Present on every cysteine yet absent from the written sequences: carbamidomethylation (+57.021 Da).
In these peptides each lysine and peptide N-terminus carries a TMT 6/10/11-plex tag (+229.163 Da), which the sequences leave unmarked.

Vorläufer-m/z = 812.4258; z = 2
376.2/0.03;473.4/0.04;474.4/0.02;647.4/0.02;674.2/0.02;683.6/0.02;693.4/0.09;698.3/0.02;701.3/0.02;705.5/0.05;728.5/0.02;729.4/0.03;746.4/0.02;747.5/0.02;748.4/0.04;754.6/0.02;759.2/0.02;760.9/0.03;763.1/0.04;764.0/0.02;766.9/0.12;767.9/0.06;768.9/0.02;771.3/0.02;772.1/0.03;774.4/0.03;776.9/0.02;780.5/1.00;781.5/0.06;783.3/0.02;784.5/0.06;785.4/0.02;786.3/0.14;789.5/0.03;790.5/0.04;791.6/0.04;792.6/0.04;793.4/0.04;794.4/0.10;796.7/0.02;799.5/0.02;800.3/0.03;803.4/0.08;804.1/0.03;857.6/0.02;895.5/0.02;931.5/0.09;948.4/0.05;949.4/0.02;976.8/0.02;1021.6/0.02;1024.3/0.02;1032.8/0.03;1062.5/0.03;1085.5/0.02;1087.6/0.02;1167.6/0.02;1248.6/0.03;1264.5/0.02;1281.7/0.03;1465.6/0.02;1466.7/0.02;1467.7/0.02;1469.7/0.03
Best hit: IQEESDMWK
Confidence: 90%
Modified residues: only the fixed ones
Formula: C66[13C]8H116N14[15N]2O22S
Calculated monoisotopic mass: 1622.8380 Da
Bonds covered: 5 of 8
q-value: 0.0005
Protein: Uncharacterized protein NKAPD1 (NKAPD1, Q6ZUT1)
Location: 24-32
Stretches of unproven order: Q2-E4, S5-D6
What each peak is:
376.2 y1
693.4 y3
895.5 y5
1281.7 y8
729.4 b4
931.5 b6
1062.5 b7
1248.6 b8
790.5 y4-H2O
803.4 precursor-H2O^2

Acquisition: The analysed material came from Homo sapiens. Sample details: fraction: 18. The digesting enzyme was trypsin. The peptide ions were fragmented by CID; the mass spectrometer was Orbitrap Fusion Lumos. Fragment tolerance: 0.5 m/z.